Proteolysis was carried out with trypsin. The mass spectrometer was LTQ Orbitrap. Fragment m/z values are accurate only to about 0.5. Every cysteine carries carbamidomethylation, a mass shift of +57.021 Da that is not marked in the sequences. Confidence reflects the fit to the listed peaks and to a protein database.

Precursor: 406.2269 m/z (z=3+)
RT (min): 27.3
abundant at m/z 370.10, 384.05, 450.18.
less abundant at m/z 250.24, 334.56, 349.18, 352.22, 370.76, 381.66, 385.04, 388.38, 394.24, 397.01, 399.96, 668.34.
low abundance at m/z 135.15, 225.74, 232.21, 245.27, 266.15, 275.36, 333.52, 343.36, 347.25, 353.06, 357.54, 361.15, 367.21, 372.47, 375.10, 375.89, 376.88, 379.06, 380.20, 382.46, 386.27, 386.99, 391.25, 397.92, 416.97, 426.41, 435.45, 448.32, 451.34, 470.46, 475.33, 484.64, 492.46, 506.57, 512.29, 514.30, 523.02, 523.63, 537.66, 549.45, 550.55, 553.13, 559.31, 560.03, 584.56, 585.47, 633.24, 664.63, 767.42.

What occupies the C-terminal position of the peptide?
Lysine, written K.

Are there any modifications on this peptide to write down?
Yep: a heavy SILAC label on K2, oxidation on M5 and a heavy SILAC label on K11.

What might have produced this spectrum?
VK(+6.02)GDM(+15.99)DVTVPK(+6.02) (99%)

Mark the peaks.
450.18 (y(4)+), 384.05 (b(7)++), 668.34 (b(6)+), 334.56 (b(6)++), 250.24 (y(2)+), 349.18 (y(3)+), 451.34 (y(4)+ 13C), 375.10 (b(7)-H2O++), 559.31 (y(10)++), 553.13 (b(5)+), 549.45 (y(5)+), 767.42 (b(7)+)